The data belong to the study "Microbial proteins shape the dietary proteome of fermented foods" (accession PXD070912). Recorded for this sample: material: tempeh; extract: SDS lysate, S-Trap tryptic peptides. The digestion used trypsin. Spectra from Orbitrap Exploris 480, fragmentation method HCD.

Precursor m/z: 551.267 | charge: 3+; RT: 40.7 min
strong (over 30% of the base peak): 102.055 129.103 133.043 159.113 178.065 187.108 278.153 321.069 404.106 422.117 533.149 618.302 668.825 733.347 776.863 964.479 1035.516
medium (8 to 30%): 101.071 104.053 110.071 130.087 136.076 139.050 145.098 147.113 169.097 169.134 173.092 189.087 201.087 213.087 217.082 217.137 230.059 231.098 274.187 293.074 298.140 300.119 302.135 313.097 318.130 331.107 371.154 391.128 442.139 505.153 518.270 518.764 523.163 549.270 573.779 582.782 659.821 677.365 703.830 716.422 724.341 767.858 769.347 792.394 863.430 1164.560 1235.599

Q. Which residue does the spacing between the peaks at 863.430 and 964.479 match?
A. The step is 101.049; threonine (T) has residue mass 101.048 and matches it.

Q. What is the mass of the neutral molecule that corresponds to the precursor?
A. A neutral mass of 1650.779 Da follows from (m/z − 1.00728) × 3.

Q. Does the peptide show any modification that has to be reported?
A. Yes, deamidation on N10.

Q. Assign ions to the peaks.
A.
147.113	y1
278.153	y2
549.270	y5
677.365	y6
792.394	y7
863.430	y8
964.479	y9
1035.516	y10
1164.560	y11
582.782	y11++
1235.599	y12
618.302	y12++
668.825	y13++
733.347	y14++
776.863	y15++
187.108	b2
129.103	y1-H2O
130.087	y1-NH3
573.779	y11-H2O++
659.821	y13-H2O++
724.341	y14-H2O++
767.858	y15-H2O++
169.097	b2-H2O
298.140	b3-H2O
159.113	a2
145.098	internal-TA-CO
173.092	internal-TA
189.087	internal-SE-CO
201.087	internal-AE
213.087	internal-ET-H2O
217.082	internal-SE
231.098	internal-ET
300.119	internal-SET-H2O
302.135	internal-ETA
318.130	internal-SET
102.055	imm E
104.053	imm M

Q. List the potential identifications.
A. VSETAEATAN(+0.98)KAAEMK - 0.99